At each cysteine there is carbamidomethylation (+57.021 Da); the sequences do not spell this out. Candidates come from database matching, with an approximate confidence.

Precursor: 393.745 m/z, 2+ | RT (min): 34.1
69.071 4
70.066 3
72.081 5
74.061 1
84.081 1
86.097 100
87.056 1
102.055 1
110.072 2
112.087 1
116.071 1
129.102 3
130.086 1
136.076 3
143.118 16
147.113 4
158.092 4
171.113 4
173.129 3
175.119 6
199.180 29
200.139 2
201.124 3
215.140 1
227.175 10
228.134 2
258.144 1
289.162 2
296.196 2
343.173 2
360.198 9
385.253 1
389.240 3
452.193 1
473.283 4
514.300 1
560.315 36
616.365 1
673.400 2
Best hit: ILSLAGGR, 0.99
PTMs: none; Molecular formula: C34H63N11O10; Theoretical neutral mass: 785.4759 Da; Share of listed intensity explained: 77%; Cleavages seen: 6 of 7; Source protein: Phenylalanine--tRNA ligase beta subunit (pheT, A0AAJ5VDG8); Position in protein: 728-735
Peak labels: 86.097 imm. L/I | 560.315 y6 | 199.180 a2 | 227.175 b2 | 360.198 y4 | 175.119 y1 | 473.283 y5 | 158.092 y1-NH3 | 201.124 int. LS | 173.129 int. LS-CO | 673.400 y7 | 289.162 y3 | 296.196 b3-H2O | 343.173 y4-NH3 | 112.087 imm. R-NH3

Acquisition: The origin of the sample is Microbacterium sp. enzyme=trypsin. The instrument used was Q Exactive HF.